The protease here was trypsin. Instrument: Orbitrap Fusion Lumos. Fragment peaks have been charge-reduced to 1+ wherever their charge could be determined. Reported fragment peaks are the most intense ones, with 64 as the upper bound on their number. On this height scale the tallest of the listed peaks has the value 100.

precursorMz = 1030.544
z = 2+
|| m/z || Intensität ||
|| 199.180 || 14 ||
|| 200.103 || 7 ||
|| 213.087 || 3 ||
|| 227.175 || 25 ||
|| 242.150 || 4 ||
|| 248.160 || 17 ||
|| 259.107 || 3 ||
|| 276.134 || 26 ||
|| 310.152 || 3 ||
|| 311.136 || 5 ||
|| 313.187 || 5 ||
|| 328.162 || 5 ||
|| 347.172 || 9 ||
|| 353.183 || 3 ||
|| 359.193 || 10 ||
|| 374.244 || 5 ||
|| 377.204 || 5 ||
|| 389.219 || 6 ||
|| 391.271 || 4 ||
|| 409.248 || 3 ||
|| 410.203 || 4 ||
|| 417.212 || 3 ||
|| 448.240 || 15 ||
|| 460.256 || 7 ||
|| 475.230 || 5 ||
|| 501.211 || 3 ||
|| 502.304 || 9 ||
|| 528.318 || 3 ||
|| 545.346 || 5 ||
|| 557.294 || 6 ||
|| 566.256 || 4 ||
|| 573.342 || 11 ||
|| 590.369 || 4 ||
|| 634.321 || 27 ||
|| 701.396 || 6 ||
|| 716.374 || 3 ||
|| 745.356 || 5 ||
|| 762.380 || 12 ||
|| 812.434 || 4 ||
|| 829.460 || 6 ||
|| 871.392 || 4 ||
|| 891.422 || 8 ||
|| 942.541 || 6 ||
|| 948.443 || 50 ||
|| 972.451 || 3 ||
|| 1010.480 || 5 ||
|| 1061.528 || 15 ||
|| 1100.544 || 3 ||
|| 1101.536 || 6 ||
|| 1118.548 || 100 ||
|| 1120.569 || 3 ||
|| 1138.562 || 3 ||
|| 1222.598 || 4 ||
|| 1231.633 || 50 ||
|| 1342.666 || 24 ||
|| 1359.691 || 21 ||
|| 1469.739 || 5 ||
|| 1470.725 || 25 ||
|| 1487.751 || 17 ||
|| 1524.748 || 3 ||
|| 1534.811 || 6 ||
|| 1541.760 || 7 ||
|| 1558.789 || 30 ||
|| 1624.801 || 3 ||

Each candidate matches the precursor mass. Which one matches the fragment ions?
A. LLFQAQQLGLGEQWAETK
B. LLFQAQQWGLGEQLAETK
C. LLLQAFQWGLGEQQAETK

Choose A, LLFQAQQLGLGEQWAETK.

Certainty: firm
Annotated peaks:
* 199.180 = a2
* 200.103 = int. QA
* 227.175 = b2
* 242.150 = int. QL
* 248.160 = y2
* 276.134 = int. FQ
* 328.162 = int. QAQ
* 347.172 = int. FQA
* 359.193 = y3-H2O
* 374.244 = b3
* 377.204 = y3
* 389.219 = int. LFQ
* 448.240 = y4
* 460.256 = int. LFQA
* 475.230 = int. FQAQ
* 501.211 = int. GEQW
* 502.304 = b4
* 545.346 = a5
* 573.342 = b5
* 634.321 = y5
* 701.396 = b6
* 745.356 = y6-NH3
* 762.380 = y6
* 812.434 = b7-NH3
* 829.460 = b7
* 891.422 = y7
* 942.541 = b8
* 948.443 = y8
* 1061.528 = y9
* 1100.544 = y10-H2O
* 1118.548 = y10
* 1231.633 = y11
* 1342.666 = y12-NH3
* 1359.691 = y12
* 1469.739 = y13-H2O
* 1470.725 = y13-NH3
* 1487.751 = y13
* 1541.760 = y14-NH3
* 1558.789 = y14